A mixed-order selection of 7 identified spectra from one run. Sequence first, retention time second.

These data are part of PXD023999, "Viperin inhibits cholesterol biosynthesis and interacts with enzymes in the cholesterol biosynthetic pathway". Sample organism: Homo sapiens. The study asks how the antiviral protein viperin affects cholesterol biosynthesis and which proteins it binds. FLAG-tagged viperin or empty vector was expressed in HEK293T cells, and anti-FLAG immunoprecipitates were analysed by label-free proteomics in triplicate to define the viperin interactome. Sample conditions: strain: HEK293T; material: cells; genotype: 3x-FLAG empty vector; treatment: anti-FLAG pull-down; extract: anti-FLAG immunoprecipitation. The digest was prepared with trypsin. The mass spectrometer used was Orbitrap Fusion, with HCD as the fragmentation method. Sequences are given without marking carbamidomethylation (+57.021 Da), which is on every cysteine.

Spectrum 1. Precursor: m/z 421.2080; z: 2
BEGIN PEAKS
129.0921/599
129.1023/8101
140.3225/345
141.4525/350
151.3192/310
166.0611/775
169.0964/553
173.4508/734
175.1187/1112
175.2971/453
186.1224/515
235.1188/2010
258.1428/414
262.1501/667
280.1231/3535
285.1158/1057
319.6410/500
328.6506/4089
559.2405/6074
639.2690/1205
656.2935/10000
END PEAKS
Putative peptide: GKPHCSR (prob. 0.95)
Annotation:
169.0964,b2-NH3
175.1187,y1
186.1224,b2
235.1188,PH internal
262.1501,y2
280.1231,y4^2
319.6410,y5-H2O^2
328.6506,y5^2
559.2405,y4
639.2690,y5-NH3
656.2935,y5
RT: 23.0 min

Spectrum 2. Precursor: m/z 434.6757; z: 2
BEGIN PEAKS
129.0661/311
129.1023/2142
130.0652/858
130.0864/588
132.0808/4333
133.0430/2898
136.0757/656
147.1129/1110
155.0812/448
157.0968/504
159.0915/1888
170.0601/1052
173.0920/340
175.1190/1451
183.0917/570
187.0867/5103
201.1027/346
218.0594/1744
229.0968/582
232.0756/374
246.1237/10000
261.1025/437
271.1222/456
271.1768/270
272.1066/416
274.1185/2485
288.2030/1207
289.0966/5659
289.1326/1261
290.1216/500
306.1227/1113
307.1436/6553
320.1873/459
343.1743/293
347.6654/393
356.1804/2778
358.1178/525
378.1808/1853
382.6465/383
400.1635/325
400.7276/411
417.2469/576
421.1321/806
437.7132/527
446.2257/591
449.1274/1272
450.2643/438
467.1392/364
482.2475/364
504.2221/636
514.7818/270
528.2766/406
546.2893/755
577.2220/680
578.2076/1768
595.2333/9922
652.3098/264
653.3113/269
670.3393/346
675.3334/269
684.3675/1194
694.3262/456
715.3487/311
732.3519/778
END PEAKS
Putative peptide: SWCGACK (prob. 0.95)
Annotation:
129.0661,GA internal
129.1023,y1-H2O
130.0864,y1-NH3
133.0430,imm(C(cam))
147.1129,y1
159.0915,imm(W)
218.0594,CG internal
232.0756,AC internal
246.1237,a2
274.1185,b2
289.0966,CGA internal
289.1326,y2-H2O
307.1436,y2
378.1808,y3
382.6465,y6-NH3^2
449.1274,CGAC internal
578.2076,y5-NH3
595.2333,y5
RT: 39.1 min

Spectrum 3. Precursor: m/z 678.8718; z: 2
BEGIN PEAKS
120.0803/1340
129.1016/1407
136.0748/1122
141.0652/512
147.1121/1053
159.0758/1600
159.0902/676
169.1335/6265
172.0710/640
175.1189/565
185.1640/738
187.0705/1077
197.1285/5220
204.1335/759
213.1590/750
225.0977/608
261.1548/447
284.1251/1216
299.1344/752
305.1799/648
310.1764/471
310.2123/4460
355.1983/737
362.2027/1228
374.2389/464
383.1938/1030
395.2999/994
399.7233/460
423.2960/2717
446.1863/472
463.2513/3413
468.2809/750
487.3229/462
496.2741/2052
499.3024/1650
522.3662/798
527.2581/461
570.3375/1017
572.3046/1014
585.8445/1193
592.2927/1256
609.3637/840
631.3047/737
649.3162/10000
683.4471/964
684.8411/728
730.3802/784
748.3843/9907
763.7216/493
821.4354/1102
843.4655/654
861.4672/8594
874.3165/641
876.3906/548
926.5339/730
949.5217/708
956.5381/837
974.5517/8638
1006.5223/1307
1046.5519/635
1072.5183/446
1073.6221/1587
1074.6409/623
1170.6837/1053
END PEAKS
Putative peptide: GEPVLLVGETGTGK (prob. 0.99)
Annotation:
129.1016,y1-H2O
147.1121,y1
159.0758,a2
169.1335,PV-CO internal
185.1640,VL-CO internal
187.0705,b2
197.1285,PV internal
204.1335,y2
213.1590,VL internal
284.1251,b3
305.1799,y3
310.2123,PVL internal
355.1983,a4
362.2027,y4
383.1938,b4
423.2960,PVLL internal
463.2513,y5
468.2809,a5
496.2741,b5
522.3662,PVLLV internal
585.8445,y12^2
592.2927,y6
609.3637,b6
631.3047,y7-H2O
649.3162,y7
730.3802,y8-H2O
748.3843,y8
843.4655,y9-H2O
861.4672,y9
956.5381,y10-H2O
974.5517,y10
1073.6221,y11
1170.6837,y12
RT: 86.9 min

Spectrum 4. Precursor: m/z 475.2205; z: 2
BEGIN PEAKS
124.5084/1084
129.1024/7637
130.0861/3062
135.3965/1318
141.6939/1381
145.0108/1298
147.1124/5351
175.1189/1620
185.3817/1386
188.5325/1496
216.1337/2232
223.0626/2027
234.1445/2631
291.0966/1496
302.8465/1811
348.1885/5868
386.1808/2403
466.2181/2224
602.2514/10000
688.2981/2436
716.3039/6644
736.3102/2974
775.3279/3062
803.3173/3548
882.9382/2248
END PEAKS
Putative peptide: GRGDTDGGSK (prob. 0.99)
Annotation:
129.1024,y1-H2O
130.0861,y1-NH3
147.1124,y1
216.1337,y2-H2O
234.1445,y2
348.1885,y4
386.1808,b4
466.2181,precursor-H2O^2
602.2514,b6
688.2981,a8
716.3039,b8
736.3102,y8
775.3279,a9
803.3173,b9
RT: 23.0 min

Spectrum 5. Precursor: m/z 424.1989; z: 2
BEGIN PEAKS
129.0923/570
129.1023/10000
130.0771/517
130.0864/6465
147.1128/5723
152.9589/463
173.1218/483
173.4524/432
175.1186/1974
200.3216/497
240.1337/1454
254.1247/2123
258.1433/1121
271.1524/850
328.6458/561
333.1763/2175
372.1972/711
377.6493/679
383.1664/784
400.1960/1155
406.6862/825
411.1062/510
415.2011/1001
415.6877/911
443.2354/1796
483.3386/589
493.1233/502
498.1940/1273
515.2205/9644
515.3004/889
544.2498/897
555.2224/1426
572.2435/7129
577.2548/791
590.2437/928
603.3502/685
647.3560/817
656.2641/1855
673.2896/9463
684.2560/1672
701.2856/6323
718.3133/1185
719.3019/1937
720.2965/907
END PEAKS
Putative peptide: NREDGEK (prob. 0.99)
Annotation:
129.1023,y1-H2O
130.0864,y1-NH3
147.1128,y1
254.1247,b2-NH3
258.1433,y2-H2O
271.1524,b2
333.1763,y3
372.1972,a3
383.1664,b3-NH3
400.1960,b3
415.2011,precursor-H2O^2
415.6877,precursor-NH3^2
498.1940,b4-NH3
515.2205,b4
544.2498,a5
555.2224,b5-NH3
572.2435,b5
577.2548,y5
673.2896,a6
684.2560,b6-NH3
701.2856,b6
RT: 23.1 min

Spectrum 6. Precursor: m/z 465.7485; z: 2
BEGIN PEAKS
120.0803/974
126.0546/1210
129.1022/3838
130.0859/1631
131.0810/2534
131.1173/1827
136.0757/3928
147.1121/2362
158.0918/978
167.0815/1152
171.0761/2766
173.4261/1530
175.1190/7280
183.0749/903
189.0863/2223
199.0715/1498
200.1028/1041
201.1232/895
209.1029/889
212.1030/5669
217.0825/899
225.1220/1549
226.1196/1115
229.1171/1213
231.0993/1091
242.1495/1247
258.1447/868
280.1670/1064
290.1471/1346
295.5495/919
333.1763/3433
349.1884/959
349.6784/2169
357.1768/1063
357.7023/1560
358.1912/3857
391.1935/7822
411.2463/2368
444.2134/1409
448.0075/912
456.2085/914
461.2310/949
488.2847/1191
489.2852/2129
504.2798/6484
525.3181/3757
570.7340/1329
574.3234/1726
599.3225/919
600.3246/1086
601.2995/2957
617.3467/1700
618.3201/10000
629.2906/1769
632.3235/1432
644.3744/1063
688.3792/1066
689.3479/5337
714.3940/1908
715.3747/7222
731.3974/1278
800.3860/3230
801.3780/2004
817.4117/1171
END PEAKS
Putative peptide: LQDLQGEK (prob. 0.99)
Annotation:
129.1022,y1-H2O
130.0859,y1-NH3
147.1121,y1
225.1220,b2-NH3
242.1495,b2
258.1447,y2-H2O
333.1763,y3
357.1768,b3
444.2134,y4-NH3
461.2310,y4
574.3234,y5
689.3479,y6
800.3860,y7-NH3
817.4117,y7
Another precursor seems to contribute: ESPNITDR (2+, m/z 466.23): y1 175.1190, b2 217.0825, y2 290.1471, y3 391.1935, y4 504.2798, y5 618.3201, y6 715.3747
RT: 41.6 min

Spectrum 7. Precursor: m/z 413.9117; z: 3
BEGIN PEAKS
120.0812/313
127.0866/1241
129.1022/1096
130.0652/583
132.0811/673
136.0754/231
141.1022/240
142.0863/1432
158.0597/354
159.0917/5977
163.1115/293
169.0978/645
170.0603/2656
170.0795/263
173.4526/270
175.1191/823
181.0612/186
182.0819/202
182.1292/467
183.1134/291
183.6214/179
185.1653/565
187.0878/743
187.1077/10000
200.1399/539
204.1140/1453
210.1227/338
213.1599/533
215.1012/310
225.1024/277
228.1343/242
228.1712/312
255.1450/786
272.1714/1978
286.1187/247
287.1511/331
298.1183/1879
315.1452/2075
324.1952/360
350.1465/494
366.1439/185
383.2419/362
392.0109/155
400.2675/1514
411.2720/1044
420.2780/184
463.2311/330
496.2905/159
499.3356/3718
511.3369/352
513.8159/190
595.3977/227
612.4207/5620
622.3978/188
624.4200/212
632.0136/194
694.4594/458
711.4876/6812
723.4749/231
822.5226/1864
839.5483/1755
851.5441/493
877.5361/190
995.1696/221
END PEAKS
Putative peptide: DVWQVIVKPR (prob. 0.99)
Annotation:
159.0917,imm(W)
175.1191,y1
185.1653,VI-CO internal
187.1077,a2
200.1399,QV-CO internal
213.1599,VI internal
215.1012,b2
228.1343,QV internal
228.1712,VK internal
255.1450,y2-NH3
272.1714,y2
287.1511,WQ-CO internal
315.1452,WQ internal
383.2419,y3-NH3
400.2675,y3
420.2780,y7^2
499.3356,y4
595.3977,y5-NH3
612.4207,y5
694.4594,y6-NH3
711.4876,y6
822.5226,y7-NH3
839.5483,y7
RT: 98.6 min